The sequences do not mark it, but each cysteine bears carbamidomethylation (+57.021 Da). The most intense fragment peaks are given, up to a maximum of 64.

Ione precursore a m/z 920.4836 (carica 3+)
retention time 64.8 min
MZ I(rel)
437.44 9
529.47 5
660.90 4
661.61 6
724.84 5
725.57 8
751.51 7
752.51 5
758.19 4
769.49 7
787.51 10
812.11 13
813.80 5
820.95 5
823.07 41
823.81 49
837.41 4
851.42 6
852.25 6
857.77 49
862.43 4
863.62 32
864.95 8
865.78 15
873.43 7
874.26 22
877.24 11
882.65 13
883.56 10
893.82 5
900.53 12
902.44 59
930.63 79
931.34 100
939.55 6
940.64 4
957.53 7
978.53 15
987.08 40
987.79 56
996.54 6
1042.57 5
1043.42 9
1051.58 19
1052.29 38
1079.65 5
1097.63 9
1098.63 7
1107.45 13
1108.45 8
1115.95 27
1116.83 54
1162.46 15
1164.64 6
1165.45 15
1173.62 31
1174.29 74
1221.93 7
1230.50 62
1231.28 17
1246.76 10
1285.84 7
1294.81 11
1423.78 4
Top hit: TAQLDEELGGTPVQSRVVQGKEPAHL
P(correct): 99%
Mass error: +1.4 ppm
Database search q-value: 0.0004
Protein: Gelsolin (GSN, P06396)
Species: Homo sapiens
Observed mass: 2758.429 Da
Order taken from the database: T1-A2, P12-V13, S15-V17, V18-Q19, G20-E22, P23-L26
Peaks accounted for: 437.44 -> y4, 660.90 -> y12++, 724.84 -> y13++, 751.51 -> y7, 787.51 -> b7, 823.07 -> y15++, 862.43 -> y8-NH3, 863.62 -> y24+++, 864.95 -> y16-NH3++ or y16-H2O++, 873.43 -> y16++, 882.65 -> b17-H2O++, 900.53 -> b8, 902.44 -> y17++, 930.63 -> y18++, 939.55 -> b9-H2O, 940.64 -> b9-H2O iso1, 957.53 -> b9, 978.53 -> y9, 987.08 -> y19++, 1042.57 -> y20-H2O++, 1051.58 -> y20++, 1097.63 -> b21++ or b11-H2O, 1115.95 -> y21++, 1162.46 -> b22++, 1164.64 -> y22-H2O++, 1173.62 -> y22++, 1230.50 -> y23++

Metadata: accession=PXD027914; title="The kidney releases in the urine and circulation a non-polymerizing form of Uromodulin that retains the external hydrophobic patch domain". Sample source (organism): Homo sapiens. Proteolytic enzyme: chymotrypsin. Fragmentation type: CID. Fragment tolerance: 0.5 m/z.